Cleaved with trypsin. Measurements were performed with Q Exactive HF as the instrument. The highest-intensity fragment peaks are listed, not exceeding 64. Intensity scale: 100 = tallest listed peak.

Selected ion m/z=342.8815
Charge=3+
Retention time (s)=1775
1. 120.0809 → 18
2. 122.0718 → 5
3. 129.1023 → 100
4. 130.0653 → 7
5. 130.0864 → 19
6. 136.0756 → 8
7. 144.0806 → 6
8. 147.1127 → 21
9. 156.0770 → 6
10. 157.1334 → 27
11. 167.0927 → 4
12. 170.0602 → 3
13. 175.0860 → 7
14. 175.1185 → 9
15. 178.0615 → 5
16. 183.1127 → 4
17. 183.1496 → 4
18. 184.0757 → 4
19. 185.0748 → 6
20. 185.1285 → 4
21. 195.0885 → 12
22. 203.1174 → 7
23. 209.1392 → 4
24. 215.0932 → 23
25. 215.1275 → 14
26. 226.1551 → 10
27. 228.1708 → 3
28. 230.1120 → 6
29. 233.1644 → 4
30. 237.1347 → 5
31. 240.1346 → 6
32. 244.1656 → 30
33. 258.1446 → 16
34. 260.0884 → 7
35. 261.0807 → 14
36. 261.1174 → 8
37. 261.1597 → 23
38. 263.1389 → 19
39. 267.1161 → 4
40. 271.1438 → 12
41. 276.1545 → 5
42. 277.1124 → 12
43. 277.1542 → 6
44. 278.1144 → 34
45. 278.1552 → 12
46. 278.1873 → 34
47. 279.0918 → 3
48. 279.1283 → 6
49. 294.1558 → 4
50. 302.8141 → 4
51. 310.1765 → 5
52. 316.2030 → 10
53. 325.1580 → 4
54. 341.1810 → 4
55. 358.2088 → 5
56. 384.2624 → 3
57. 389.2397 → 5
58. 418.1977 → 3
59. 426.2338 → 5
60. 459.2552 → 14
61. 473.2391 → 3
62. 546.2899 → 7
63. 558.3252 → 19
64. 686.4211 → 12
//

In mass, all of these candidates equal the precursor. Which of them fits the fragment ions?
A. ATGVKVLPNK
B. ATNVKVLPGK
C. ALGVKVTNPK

C fits best. A count of matched b and y ions gives 4 for A, 1 for B and 7 for C.

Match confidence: confident
Peaks accounted for:
y1-H2O 129.1023
y1-NH3 130.0864
y1 147.1127
a2 157.1334
b2 185.1285
b5-H2O^2+ 226.1551
y2 244.1656
y3-NH3 341.1810
y3 358.2088
internal GVKV 384.2624
y4 459.2552
y5 558.3252
y6 686.4211